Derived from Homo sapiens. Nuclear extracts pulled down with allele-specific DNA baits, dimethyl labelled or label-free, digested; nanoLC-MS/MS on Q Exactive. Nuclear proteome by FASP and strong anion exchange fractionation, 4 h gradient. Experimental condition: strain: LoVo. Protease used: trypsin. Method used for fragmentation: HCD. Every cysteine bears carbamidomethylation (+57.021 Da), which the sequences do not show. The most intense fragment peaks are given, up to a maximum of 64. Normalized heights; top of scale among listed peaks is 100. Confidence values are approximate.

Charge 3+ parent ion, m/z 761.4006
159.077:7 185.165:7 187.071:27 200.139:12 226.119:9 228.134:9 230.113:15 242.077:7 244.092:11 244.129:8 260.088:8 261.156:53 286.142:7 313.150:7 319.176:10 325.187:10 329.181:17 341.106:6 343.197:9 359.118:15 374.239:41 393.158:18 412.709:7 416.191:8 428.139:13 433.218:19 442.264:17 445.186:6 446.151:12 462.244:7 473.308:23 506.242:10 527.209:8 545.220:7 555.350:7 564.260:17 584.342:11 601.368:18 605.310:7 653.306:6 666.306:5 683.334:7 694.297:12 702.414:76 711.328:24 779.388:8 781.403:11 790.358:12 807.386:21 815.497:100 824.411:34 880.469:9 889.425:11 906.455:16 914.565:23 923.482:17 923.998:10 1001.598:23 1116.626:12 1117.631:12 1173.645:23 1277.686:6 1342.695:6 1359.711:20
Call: [Carbamyl]-FKNMFLVGEGDSVITQVLNK
How sure: near certain
Mods: carbamylation on the N-terminus
Chemical formula: C102H164N26O31S
Precursor mass error: +1.0 ppm
Share of listed intensity explained: 83%
Bond coverage: 16 of 19
Source protein: PC4 and SFRS1-interacting protein (PSIP1, O75475)
Protein's organism: Homo sapiens
Order taken from the database: F1-K2, G8-E9, N19-K20
Labelled peaks:
* 159.077 = GE-CO internal
* 187.071 = GE internal
* 200.139 = QV-CO internal
* 228.134 = QV internal
* 230.113 = TQ internal
* 242.077 = GDS-H2O internal
* 244.092 = GEG internal
* 244.129 = y2-NH3
* 260.088 = GDS internal
* 261.156 = y2
* 286.142 = VGE internal
* 319.176 = b2
* 329.181 = TQV internal
* 343.197 = y6-NH3 2+
* 359.118 = GEGD internal
* 374.239 = y3
* 393.158 = NMF internal
* 412.709 = b6 2+
* 416.191 = b3-NH3
* 433.218 = b3
* 442.264 = VITQ internal
* 462.244 = b7 2+
* 473.308 = y4
* 506.242 = NMFL internal
* 564.260 = b4
* 584.342 = y5-NH3
* 601.368 = y5
* 683.334 = a5
* 694.297 = b5-NH3
* 702.414 = y6
* 711.328 = b5
* 807.386 = b6-NH3
* 815.497 = y7
* 824.411 = b6
* 906.455 = b7-NH3
* 914.565 = y8
* 923.482 = b7
* 1001.598 = y9
* 1116.626 = y10
* 1117.631 = y10 isotope
* 1173.645 = y11
* 1342.695 = y13-NH3
* 1359.711 = y13